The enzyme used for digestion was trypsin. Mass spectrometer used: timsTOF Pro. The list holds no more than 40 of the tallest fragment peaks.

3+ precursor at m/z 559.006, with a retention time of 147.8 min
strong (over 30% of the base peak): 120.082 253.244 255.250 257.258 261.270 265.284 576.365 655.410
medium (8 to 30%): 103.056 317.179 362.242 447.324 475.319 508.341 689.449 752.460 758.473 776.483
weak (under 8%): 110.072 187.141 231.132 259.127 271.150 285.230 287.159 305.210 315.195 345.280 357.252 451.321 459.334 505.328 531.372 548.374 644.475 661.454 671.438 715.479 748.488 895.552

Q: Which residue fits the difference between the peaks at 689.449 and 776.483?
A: Peak-to-peak difference 87.034; matches serine (S), residue mass 87.032.

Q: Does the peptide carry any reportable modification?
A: Yes. Modification list: a TMTpro tag on the N-terminus and a TMTpro tag on K10.

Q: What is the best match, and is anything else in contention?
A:
* (tmtpro)-GLTISFPFGK(tmtpro), secure

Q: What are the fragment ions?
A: [(120.082, "imm F"), (362.242, "b1"), (447.324, "a2"), (451.321, "y1"), (475.319, "b2"), (508.341, "y2"), (548.374, "a3"), (576.365, "b3"), (655.410, "y3"), (661.454, "a4"), (671.438, "b4-H2O"), (689.449, "b4"), (748.488, "a5"), (752.460, "y4"), (758.473, "b5-H2O"), (776.483, "b5")]

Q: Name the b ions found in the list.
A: b1, b2, b3, b4 and b5.

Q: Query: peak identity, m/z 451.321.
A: m/z 451.321: y1, the last residue (K), charge 1+.